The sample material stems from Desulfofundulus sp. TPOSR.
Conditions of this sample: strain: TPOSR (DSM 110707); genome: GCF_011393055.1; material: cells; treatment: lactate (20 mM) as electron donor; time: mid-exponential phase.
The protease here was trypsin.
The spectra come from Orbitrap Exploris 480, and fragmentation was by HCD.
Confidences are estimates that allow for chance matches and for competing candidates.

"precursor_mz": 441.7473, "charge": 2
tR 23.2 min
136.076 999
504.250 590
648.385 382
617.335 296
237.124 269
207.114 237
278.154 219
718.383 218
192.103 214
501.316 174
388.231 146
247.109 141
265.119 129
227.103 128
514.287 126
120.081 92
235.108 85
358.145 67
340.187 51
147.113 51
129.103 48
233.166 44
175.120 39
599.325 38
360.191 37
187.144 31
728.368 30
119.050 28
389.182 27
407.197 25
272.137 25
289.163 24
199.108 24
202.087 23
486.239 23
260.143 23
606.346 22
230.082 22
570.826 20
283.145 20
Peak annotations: 175.120: y1 +R, 289.163: y2 +N, 388.231: y3 +V, 501.316: y4 +I, 648.385: y5 +F, 235.108: b2 +AY, 272.137: y2-NH3, 207.114: a2, 120.081: Imm-F, 136.076: Imm-Y
Proposed sequence: AYFIVNR
Assignment confidence: 99%
Elemental formula: C42H63N11O10 | Calculated monoisotopic mass: 881.4759 Da | Share of listed intensity explained: 42% | Cleavages seen: 5 of 6 | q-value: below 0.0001 | From protein: Aminodeoxyfutalosine synthase (mqnE, A0A1M6J679) | Residues: 56-62 | Precursor neutral mass: 881.480 Da | Order taken from the database: A1-Y2
Further peaks fit a co-eluting peptide: YTLPEMK (2+), giving 147.113: y1, 265.119: b2, 278.154: y2, 407.197: y3, 504.250: y4, 617.335: y5, 718.383: y6